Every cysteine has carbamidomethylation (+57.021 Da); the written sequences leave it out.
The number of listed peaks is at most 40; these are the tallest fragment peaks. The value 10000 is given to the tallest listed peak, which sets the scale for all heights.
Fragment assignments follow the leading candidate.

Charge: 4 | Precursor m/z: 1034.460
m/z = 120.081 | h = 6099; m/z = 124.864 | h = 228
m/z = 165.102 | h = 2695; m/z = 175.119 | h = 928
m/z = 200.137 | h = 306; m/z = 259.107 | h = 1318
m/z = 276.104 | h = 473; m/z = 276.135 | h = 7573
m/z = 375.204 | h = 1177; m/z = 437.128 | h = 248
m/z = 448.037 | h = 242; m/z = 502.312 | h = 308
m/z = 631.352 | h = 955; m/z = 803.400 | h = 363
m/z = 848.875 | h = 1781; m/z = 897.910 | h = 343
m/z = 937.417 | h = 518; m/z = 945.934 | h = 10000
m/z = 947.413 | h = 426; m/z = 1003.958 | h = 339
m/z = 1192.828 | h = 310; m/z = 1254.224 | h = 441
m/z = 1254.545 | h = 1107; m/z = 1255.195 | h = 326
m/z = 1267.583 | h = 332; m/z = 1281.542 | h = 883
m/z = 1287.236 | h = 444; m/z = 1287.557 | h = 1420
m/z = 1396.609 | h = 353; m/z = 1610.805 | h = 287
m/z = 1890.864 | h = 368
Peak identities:
ion	m/z
y1 +R	175.119
y4 +AQK	502.312
y5 +E	631.352
y7 +GD	803.400
y11	1267.583
y14 2+ +HYE	848.875
y16 +PP	1890.864
y16 2+	945.934
y35 3+	1287.236
b2 +FQ	276.135
b3 +V	375.204
y16-NH3 2+	937.417
b2-NH3	259.107
F immonium	120.081
Rank 1: FQVSVINENHESSAAADDNTDPPHYEETSFGDEAQKR - 0.90
Formula: C174H256N50O68
Monoisotopic mass: 4133.8111 Da
Cleavages seen: 9 of 36
Taxon: Homo sapiens
Residues whose order the peaks leave open: F1-Q2, S4-D21, H24-E26, E27-F30, G31-D32, A34-K36

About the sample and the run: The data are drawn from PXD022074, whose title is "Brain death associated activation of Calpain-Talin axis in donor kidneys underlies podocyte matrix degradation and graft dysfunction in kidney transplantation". In terms of species, the sample is from Homo sapiens. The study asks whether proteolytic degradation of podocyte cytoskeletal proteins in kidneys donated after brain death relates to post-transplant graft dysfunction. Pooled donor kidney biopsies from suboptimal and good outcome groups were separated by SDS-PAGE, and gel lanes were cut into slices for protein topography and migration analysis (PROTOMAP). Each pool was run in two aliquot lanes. Sample conditions: run type: fraction series; material: kidney cortex biopsy, pooled; fraction: gel slice 06. Proteolysis was carried out with trypsin. Run on Q Exactive HF.